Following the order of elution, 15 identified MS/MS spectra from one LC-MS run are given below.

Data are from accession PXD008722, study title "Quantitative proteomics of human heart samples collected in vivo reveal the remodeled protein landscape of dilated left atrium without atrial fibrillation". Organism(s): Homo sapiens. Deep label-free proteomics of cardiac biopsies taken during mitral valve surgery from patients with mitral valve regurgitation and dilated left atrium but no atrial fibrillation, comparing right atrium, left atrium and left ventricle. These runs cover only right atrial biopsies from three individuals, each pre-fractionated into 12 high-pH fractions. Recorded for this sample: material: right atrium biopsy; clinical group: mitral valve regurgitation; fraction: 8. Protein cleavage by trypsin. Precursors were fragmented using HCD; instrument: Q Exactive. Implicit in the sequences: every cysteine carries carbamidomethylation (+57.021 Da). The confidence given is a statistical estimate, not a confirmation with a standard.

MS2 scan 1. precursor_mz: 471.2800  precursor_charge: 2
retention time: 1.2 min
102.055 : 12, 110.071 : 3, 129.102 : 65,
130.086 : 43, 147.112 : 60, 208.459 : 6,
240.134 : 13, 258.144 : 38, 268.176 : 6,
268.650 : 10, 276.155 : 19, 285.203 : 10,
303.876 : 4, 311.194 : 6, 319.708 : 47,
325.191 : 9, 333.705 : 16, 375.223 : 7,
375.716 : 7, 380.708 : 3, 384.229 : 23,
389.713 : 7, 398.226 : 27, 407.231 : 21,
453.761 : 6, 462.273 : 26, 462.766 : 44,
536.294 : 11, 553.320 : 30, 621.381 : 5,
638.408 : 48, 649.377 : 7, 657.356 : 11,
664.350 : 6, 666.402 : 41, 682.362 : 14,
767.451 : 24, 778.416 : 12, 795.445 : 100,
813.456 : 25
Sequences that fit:
1. KRGPNIEK	0.99
Modifications: none
Calculated mass: 940.5454 Da
Share of listed intensity explained: 83%
Order not fixed by the main ion series: G3-N5
Labelled peaks: imm. E = 102.06, y1-H2O = 129.10, y1-NH3 = 130.09, y1 = 147.11, y2-H2O = 258.14, b2-NH3 = 268.18, b5-NH3^2 = 268.65, y2 = 276.16, b2 = 285.20, b6-NH3^2 = 325.19, b6^2 = 333.71, b7-NH3^2 = 389.71, b7^2 = 398.23, y7^2 = 407.23, parent-H2O^2 = 462.27, parent-NH3^2 = 462.77, b5-NH3 = 536.29, b5 = 553.32, a6 = 638.41, b6-NH3 = 649.38, y6 = 657.36, b6 = 666.40, a7 = 767.45, b7-NH3 = 778.42, b7 = 795.45, y7 = 813.46

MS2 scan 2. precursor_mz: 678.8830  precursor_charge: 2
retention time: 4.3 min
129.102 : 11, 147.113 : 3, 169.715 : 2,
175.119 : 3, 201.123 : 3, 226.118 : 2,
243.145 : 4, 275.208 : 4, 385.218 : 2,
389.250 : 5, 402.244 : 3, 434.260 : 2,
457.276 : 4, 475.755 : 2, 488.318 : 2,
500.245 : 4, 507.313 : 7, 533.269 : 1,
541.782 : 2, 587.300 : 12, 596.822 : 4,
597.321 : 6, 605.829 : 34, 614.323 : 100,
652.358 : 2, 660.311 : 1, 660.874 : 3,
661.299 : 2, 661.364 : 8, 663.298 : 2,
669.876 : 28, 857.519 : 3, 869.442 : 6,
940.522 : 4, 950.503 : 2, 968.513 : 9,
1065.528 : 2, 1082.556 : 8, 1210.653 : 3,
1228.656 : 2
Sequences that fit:
1. EVDRPGSKVNKK	0.99
Modifications: none
Calculated mass: 1355.7521 Da
Share of listed intensity explained: 52%
Order not fixed by the main ion series: E1-D3, P5-K8
Labelled peaks: y1-H2O = 129.10, y1 = 147.11, a2 = 201.12, int(NK) = 243.15, y2 = 275.21, y3 = 389.25, b9-H2O^2 = 475.76, y4 = 488.32, b4 = 500.25, y9^2 = 507.31, b10-NH3^2 = 533.27, b10^2 = 541.78, b11-H2O^2 = 596.82, b11-NH3^2 = 597.32, b11^2 = 605.83, parent-H2O^2 = 669.88, y8 = 857.52, b8 = 869.44, a9 = 940.52, b9-H2O = 950.50, b9 = 968.51, b10-NH3 = 1065.53, b10 = 1082.56, b11 = 1210.65

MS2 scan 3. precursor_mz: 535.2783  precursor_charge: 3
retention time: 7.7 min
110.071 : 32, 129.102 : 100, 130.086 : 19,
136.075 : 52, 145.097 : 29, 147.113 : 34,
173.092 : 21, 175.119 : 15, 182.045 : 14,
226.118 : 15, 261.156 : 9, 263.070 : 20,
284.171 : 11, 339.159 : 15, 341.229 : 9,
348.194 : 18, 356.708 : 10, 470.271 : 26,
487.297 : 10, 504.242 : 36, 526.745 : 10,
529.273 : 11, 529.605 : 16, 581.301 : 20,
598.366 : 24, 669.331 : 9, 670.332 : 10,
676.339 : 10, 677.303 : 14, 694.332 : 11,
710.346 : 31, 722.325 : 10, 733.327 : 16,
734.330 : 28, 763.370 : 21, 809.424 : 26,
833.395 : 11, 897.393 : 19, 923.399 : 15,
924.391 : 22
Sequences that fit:
1. RALEKNESSFASHK	0.98
Modifications: none
Calculated mass: 1602.8114 Da
Share of listed intensity explained: 41%
Order not fixed by the main ion series: R1-L3, S9-S12
Labelled peaks: imm. H = 110.07, y1-H2O = 129.10, y1-NH3 = 130.09, y1 = 147.11, y2 = 284.17, b3 = 341.23, b6-NH3^2 = 348.19, b6^2 = 356.71, b4 = 470.27, parent-H2O^3 = 529.27, parent-NH3^3 = 529.61, b5 = 598.37, y6 = 676.34, y7 = 763.37

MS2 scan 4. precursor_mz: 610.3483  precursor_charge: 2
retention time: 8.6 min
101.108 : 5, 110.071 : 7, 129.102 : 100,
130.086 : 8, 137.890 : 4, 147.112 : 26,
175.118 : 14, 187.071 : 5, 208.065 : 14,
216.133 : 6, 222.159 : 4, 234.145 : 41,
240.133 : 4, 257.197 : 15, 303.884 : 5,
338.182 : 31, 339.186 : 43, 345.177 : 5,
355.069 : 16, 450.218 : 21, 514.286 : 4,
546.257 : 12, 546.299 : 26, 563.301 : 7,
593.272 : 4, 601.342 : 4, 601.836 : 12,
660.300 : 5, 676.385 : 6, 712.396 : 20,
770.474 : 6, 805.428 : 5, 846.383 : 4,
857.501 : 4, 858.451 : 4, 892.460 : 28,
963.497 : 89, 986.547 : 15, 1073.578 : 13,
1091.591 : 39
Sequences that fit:
1. KKASELISESK	0.99
Modifications: none
Calculated mass: 1218.6820 Da
Share of listed intensity explained: 70%
Order not fixed by the main ion series: none
Labelled peaks: a1 = 101.11, y1-H2O = 129.10, y1-NH3 = 130.09, y1 = 147.11, y2-H2O = 216.13, y2 = 234.15, b2 = 257.20, y3-H2O = 345.18, y4 = 450.22, y10^2 = 546.30, y5 = 563.30, parent-H2O^2 = 601.34, parent-NH3^2 = 601.84, y6 = 676.39, b7 = 770.47, y7 = 805.43, b8 = 857.50, y8 = 892.46, y9 = 963.50, b9 = 986.55, b10 = 1073.58, y10 = 1091.59

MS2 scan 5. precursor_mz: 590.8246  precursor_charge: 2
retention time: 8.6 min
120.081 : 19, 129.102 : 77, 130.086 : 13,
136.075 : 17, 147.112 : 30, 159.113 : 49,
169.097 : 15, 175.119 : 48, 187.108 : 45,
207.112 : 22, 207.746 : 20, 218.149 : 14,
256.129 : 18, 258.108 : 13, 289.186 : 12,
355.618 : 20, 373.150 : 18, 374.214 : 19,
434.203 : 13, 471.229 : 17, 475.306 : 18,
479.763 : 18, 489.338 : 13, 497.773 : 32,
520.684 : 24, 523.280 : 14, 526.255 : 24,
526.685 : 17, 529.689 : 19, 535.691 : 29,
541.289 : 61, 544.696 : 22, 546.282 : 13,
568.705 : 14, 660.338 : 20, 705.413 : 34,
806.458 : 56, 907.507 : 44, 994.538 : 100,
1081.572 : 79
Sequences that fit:
1. VSSTTSELTKK	0.99
Modifications: none
Calculated mass: 1179.6347 Da
Share of listed intensity explained: 58%
Order not fixed by the main ion series: S6-E7, L8-K10
Labelled peaks: y1-H2O = 129.10, y1-NH3 = 130.09, y1 = 147.11, a2 = 159.11, b2-H2O = 169.10, b2 = 187.11, b3-H2O = 256.13, y4 = 489.34, y9^2 = 497.77, y10^2 = 541.29, y6 = 705.41, y7 = 806.46, y8 = 907.51, y9 = 994.54, y10 = 1081.57

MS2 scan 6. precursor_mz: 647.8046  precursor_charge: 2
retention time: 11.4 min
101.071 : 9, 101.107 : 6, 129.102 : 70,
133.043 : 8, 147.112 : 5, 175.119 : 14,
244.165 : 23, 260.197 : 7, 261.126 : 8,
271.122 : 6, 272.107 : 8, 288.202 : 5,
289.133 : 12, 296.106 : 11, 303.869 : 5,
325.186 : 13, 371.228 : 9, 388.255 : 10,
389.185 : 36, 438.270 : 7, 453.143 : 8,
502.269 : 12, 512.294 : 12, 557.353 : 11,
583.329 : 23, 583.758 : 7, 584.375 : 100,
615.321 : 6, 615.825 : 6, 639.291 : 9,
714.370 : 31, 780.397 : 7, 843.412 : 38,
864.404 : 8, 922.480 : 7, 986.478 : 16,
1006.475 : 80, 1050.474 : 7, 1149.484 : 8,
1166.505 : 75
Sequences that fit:
1. KCYEMASHLR	0.99
Modifications: only the fixed ones
Calculated mass: 1293.5958 Da
Share of listed intensity explained: 47%
Order not fixed by the main ion series: S7-H8
Labelled peaks: a1 = 101.11, imm. C(cam) = 133.04, y1 = 175.12, b2-H2O = 271.12, b2-NH3 = 272.11, y2 = 288.20, b2 = 289.13, int(CYE) = 453.14, y4 = 512.29, y5 = 583.33, y9^2 = 583.76, parent-NH3^2 = 639.29, y6 = 714.37, y7 = 843.41, y8 = 1006.48, y9-NH3 = 1149.48, y9 = 1166.51

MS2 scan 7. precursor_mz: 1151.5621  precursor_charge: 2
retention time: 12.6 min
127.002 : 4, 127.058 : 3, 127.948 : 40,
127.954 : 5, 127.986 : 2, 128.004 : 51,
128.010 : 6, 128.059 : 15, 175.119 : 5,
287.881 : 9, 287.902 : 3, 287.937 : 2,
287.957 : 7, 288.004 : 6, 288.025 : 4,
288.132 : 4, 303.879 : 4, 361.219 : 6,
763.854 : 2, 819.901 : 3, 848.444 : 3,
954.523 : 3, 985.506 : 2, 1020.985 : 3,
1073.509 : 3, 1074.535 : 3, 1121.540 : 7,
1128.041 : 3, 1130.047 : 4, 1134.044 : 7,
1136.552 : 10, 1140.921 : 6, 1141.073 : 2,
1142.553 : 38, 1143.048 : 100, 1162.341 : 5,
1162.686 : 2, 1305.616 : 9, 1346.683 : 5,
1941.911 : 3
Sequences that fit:
1. RASASSSQQQASQHALSSEVSR	0.90
Modifications: none
Calculated mass: 2301.1058 Da
Share of listed intensity explained: 41%
Order not fixed by the main ion series: A2-Q13, A15-L16, S17-E19
Labelled peaks: y1 = 175.12, y3 = 361.22, b16^2 = 819.90, y8 = 848.44, y9 = 985.51, b20^2 = 1020.99, y21^2 = 1073.51, parent-H2O^2 = 1142.55, parent-NH3^2 = 1143.05, b19 = 1941.91

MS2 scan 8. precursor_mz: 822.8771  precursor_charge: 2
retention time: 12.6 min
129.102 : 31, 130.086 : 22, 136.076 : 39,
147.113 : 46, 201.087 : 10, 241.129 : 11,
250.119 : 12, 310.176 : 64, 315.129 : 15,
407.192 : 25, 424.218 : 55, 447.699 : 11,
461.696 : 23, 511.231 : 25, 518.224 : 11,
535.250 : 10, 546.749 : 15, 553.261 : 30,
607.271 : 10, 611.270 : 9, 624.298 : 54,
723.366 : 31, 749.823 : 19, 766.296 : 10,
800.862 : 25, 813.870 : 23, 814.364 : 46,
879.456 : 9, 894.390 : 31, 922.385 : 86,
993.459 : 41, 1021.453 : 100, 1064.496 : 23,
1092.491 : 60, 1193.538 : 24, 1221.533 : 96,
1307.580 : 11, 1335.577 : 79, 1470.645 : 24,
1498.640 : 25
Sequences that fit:
1. TRCTSCGVVAENYK	0.99
Modifications: only the fixed ones
Calculated mass: 1643.7396 Da
Share of listed intensity explained: 95%
Order not fixed by the main ion series: T1-C6, G7-V8
Labelled peaks: y1-H2O = 129.10, y1-NH3 = 130.09, imm. Y = 136.08, y1 = 147.11, int(AE) = 201.09, b2-NH3 = 241.13, y2 = 310.18, int(AEN) = 315.13, y3-NH3 = 407.19, y3 = 424.22, b8^2 = 461.70, b9^2 = 511.23, y4-H2O = 535.25, b10^2 = 546.75, y4 = 553.26, y5-NH3 = 607.27, b11^2 = 611.27, y5 = 624.30, y6 = 723.37, b13^2 = 749.82, b6 = 766.30, parent-H2O^2 = 813.87, parent-NH3^2 = 814.36, y8 = 879.46, a8 = 894.39, b8 = 922.39, a9 = 993.46, b9 = 1021.45, a10 = 1064.50, b10 = 1092.49, a11 = 1193.54, b11 = 1221.53, a12 = 1307.58, b12 = 1335.58, a13 = 1470.65, b13 = 1498.64

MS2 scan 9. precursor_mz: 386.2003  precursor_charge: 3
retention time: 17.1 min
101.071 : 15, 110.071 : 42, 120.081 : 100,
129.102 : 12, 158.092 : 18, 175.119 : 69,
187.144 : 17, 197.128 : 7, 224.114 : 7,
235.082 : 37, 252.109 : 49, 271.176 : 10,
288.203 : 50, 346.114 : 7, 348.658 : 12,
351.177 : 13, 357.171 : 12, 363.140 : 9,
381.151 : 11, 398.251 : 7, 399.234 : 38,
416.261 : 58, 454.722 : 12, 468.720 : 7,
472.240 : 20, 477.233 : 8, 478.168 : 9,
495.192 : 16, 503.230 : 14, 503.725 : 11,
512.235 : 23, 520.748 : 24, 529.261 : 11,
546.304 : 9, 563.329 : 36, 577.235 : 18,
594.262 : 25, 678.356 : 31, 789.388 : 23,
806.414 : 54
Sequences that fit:
1. VNHQDFQLR	0.99
Modifications: none
Calculated mass: 1155.5785 Da
Share of listed intensity explained: 79%
Order not fixed by the main ion series: none
Labelled peaks: imm. Q = 101.07, imm. H = 110.07, imm. F = 120.08, y1-NH3 = 158.09, y1 = 175.12, int(NH-CO) = 224.11, int(NH) = 252.11, y2-NH3 = 271.18, y2 = 288.20, b3 = 351.18, int(HQD) = 381.15, y3-H2O = 398.25, y3-NH3 = 399.23, y3 = 416.26, y7^2 = 472.24, int(NHQD) = 495.19, y8-NH3^2 = 520.75, y8^2 = 529.26, y4-NH3 = 546.30, y4 = 563.33, b5-NH3 = 577.24, b5 = 594.26, y5 = 678.36, y6-NH3 = 789.39, y6 = 806.41

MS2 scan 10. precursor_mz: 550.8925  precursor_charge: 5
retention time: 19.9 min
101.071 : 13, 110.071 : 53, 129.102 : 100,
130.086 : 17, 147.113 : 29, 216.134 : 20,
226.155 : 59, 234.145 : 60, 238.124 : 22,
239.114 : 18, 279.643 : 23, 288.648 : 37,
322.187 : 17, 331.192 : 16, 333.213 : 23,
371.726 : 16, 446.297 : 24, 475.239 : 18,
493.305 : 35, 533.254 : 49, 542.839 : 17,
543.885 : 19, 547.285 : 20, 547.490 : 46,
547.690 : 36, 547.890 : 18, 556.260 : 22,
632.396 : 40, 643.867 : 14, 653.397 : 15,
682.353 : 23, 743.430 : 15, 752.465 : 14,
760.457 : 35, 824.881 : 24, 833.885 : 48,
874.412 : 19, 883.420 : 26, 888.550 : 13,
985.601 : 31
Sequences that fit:
1. HTVHTIQTSKDDTSDVPKQSVLVSK	0.99
Modifications: none
Calculated mass: 2749.4246 Da
Share of listed intensity explained: 88%
Order not fixed by the main ion series: H1-T2, V3-H4, I6-T13, S14-D15, S20-V21
Labelled peaks: imm. Q = 101.07, imm. H = 110.07, y1-H2O = 129.10, y1-NH3 = 130.09, y1 = 147.11, y2-H2O = 216.13, int(PK) = 226.16, y2 = 234.15, b4^2 = 238.12, b2 = 239.11, b5-H2O^2 = 279.64, b5^2 = 288.65, y3 = 333.21, y7-H2O^2 = 371.73, y4 = 446.30, b4 = 475.24, y9^2 = 493.31, y10^2 = 542.84, parent-H2O^5 = 547.29, parent-NH3^5 = 547.49, parent-NH3^5 isotope = 547.69, parent-NH3^5 2nd isotope = 547.89, b15^3 = 556.26, y6 = 632.40, y12^2 = 643.87, int(PKQSVL) = 653.40, y7-NH3 = 743.43, y7 = 760.46, b15-H2O^2 = 824.88, b15^2 = 833.89, b16-H2O^2 = 874.41, b16^2 = 883.42, y8 = 888.55, y9 = 985.60

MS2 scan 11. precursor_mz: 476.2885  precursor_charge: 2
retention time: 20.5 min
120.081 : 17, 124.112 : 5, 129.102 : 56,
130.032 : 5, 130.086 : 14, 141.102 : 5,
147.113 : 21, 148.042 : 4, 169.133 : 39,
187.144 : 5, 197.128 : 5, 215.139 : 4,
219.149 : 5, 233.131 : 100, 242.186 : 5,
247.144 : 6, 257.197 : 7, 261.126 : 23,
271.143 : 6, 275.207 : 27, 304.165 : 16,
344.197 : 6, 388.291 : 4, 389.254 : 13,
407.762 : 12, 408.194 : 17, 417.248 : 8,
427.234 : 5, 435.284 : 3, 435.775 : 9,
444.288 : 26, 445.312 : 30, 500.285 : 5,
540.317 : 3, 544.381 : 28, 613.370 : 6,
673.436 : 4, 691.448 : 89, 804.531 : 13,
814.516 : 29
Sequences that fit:
1. M[Oxidation]IFVGIKK	0.99
Modifications: oxidation on M1
Calculated mass: 950.5623 Da
Share of listed intensity explained: 78%
Order not fixed by the main ion series: none
Labelled peaks: imm. F = 120.08, y1-H2O = 129.10, y1-NH3 = 130.09, y1 = 147.11, b2-CH4SO = 197.13, int(FV-CO) = 219.15, a2 = 233.13, int(IK) = 242.19, int(FV) = 247.14, y2-H2O = 257.20, b2 = 261.13, y2 = 275.21, int(FVG) = 304.17, b3-CH4SO = 344.20, y3 = 388.29, b3 = 408.19, int(IFVG) = 417.25, parent-CH4SO^2 = 444.29, y4 = 445.31, b5-CH4SO = 500.29, y5 = 544.38, b6-CH4SO = 613.37, y6 = 691.45, y7 = 804.53

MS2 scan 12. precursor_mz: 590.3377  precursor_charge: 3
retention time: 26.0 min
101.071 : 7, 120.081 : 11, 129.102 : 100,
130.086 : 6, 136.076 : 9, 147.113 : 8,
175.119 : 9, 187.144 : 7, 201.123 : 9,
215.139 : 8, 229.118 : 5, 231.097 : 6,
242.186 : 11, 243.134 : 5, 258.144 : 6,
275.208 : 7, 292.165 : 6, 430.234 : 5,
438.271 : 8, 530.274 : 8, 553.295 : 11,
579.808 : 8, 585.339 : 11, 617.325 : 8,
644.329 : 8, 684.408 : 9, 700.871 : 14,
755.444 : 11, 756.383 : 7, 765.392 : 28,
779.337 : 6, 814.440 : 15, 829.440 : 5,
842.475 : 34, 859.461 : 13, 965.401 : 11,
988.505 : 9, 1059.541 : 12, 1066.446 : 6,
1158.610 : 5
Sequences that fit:
1. IKTTQQNISAVFYKK	0.99
Modifications: none
Calculated mass: 1767.9883 Da
Share of listed intensity explained: 54%
Order not fixed by the main ion series: I1-K2, T3-N7
Labelled peaks: imm. Q = 101.07, imm. F = 120.08, y1-H2O = 129.10, y1-NH3 = 130.09, imm. Y = 136.08, y1 = 147.11, b2 = 242.19, int(SAV) = 258.14, y2 = 275.21, y3 = 438.27, y4 = 585.34, y5 = 684.41, y6 = 755.44, b7 = 814.44, y7 = 842.48
Further peaks fit a co-eluting peptide: LKELEVAEGGKAELER [z=3] - y1 = 175.12, y5 = 617.33, y8 = 859.46, y9 = 988.51, y10 = 1059.54, y11 = 1158.61

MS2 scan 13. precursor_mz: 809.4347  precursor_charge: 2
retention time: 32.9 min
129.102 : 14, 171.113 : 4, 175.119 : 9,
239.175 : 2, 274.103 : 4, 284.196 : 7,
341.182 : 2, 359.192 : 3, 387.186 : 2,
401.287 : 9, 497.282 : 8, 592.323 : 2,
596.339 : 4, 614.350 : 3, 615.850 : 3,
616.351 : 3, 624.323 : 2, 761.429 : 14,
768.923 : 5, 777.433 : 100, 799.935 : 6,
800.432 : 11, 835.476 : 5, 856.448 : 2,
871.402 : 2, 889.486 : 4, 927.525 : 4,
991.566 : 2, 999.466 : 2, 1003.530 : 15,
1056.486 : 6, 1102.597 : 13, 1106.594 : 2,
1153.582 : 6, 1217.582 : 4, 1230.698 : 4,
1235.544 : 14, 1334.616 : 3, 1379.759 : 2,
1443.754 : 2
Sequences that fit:
1. LKEAEREVM[Oxidation]DLLR	0.90
Modifications: oxidation on M9
Calculated mass: 1616.8556 Da
Share of listed intensity explained: 48%
Order not fixed by the main ion series: L1-E3, A4-E7, V8-D10
Labelled peaks: y1 = 175.12, y3 = 401.29, y10-CH4SO^2 = 592.32, y10^2 = 624.32, parent-CH4SO^2 = 777.43, parent-H2O^2 = 800.43, b7 = 856.45, b10-CH4SO = 1153.58, b10 = 1217.58, b12-CH4SO = 1379.76, b12 = 1443.75

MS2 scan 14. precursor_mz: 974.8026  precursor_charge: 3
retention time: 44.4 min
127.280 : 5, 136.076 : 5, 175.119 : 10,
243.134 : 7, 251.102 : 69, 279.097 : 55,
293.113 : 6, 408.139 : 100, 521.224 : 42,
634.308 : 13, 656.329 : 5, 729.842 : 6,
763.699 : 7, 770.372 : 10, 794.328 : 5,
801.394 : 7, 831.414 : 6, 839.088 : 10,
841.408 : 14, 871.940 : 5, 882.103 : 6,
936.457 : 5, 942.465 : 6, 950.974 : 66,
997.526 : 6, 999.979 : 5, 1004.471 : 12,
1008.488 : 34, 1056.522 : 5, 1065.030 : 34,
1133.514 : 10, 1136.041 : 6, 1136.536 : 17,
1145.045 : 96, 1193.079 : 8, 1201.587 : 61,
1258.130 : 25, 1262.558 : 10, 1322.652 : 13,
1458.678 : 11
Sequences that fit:
1. DYELLCLDGTRKPVEEYANCHLAR	0.99
Modifications: only the fixed ones
Calculated mass: 2921.3800 Da
Share of listed intensity explained: 96%
Order not fixed by the main ion series: G9-T10, R11-K12, P13-V14, C20-A23
Labelled peaks: imm. Y = 136.08, y1 = 175.12, int(EL) = 243.13, a2 = 251.10, b2 = 279.10, int(YE) = 293.11, b3 = 408.14, b4 = 521.22, b5 = 634.31, y5 = 656.33, y12^2 = 729.84, y6 = 770.37, y21^3 = 839.09, y7 = 841.41, y14^2 = 871.94, y22^3 = 882.10, y23^3 = 936.46, y16-NH3^2 = 942.47, y16^2 = 950.97, y17-NH3^2 = 999.98, y8 = 1004.47, y17^2 = 1008.49, y18-NH3^2 = 1056.52, y18^2 = 1065.03, y9 = 1133.51, y19-H2O^2 = 1136.04, y19-NH3^2 = 1136.54, y19^2 = 1145.05, y20-NH3^2 = 1193.08, y20^2 = 1201.59, y21^2 = 1258.13, y10 = 1262.56, y22^2 = 1322.65, y12 = 1458.68

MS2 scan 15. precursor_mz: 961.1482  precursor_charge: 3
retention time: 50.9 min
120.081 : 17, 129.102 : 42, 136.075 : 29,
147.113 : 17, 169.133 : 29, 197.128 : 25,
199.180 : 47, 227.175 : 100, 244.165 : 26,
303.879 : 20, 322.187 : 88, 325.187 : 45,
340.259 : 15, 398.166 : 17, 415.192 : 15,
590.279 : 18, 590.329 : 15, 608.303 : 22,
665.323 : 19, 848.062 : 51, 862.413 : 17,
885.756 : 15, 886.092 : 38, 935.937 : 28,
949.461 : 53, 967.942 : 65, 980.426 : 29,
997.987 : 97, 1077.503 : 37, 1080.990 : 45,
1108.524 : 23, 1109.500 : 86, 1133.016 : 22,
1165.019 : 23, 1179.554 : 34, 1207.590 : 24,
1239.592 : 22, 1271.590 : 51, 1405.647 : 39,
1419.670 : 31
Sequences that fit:
1. IILPVQGPEPAAEM[Oxidation]PDVKAEDEVDFR	0.90
Modifications: oxidation on M14
Calculated mass: 2880.4215 Da
Share of listed intensity explained: 68%
Order not fixed by the main ion series: P4-Q6, P8-E9, P10-M14, P15-D16, A19-D21, E22-D24, F25-R26
Labelled peaks: imm. F = 120.08, int(PV-CO) = 169.13, int(PV) = 197.13, a2 = 199.18, b2 = 227.18, y2 = 322.19, int(PVQ) = 325.19, b3 = 340.26, int(PVQGPE) = 608.30, y5 = 665.32, y23^3 = 848.06, y24^3 = 885.76, y24^3 isotope = 886.09, y17-CH4SO^2 = 935.94, y17^2 = 967.94, y8 = 980.43, y20-CH4SO^2 = 1077.50, y19^2 = 1080.99, y9 = 1108.52, y20^2 = 1109.50, y21-NH3^2 = 1165.02, y10 = 1207.59, y23-CH4SO^2 = 1239.59, y23^2 = 1271.59, y12 = 1419.67